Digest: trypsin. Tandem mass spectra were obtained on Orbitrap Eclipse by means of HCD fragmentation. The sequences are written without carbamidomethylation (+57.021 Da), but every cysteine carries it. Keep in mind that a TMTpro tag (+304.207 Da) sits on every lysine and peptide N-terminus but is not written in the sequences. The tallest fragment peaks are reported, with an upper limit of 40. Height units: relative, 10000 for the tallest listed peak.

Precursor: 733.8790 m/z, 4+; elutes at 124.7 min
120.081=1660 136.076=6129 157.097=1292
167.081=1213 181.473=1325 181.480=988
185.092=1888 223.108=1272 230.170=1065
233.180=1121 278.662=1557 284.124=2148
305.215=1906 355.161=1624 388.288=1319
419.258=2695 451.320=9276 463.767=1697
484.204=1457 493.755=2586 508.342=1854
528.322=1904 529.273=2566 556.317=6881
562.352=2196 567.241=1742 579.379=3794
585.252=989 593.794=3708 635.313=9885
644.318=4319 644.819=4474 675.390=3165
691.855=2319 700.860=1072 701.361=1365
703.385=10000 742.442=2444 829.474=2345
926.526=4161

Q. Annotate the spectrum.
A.
451.320	y1
579.379	y2
742.442	y3
829.474	y4
926.526	y5
463.767	y5^2
419.258	b1
556.317	b2
278.662	b2^2
703.385	b3
493.755	b6^2
529.273	b7^2
593.794	b8^2
644.318	b9^2
700.860	b10^2
562.352	y2-17
635.313	b9-18^2
691.855	b10-18^2
528.322	a2
675.390	a3
157.097	internal PS-28
167.081	internal PS-18
185.092	internal PS
284.124	internal PGE
355.161	internal PGEA
484.204	internal PGEAE
585.252	internal PGEAET
120.081	imm. F
136.076	imm. Y
305.215	cleaved tag
644.819	b9^2 isotope
701.361	b10^2 isotope

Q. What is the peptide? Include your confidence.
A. NHFPGEAETLYNSLEPSYQK (0.99)

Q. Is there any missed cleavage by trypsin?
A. None were missed.

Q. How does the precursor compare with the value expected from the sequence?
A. The computed m/z is 733.8798; the error is therefore -1.1 ppm.

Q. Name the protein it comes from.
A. CLIP-associating protein 2 (CLASP2, O75122, Homo sapiens), residues 283 to 302; the same sequence is also encoded elsewhere (other genes: 1).

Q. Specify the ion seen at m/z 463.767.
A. The ion y5^2 gives the peak at m/z 463.767; it corresponds to the last 5 residues (PSYQK), charge 2+.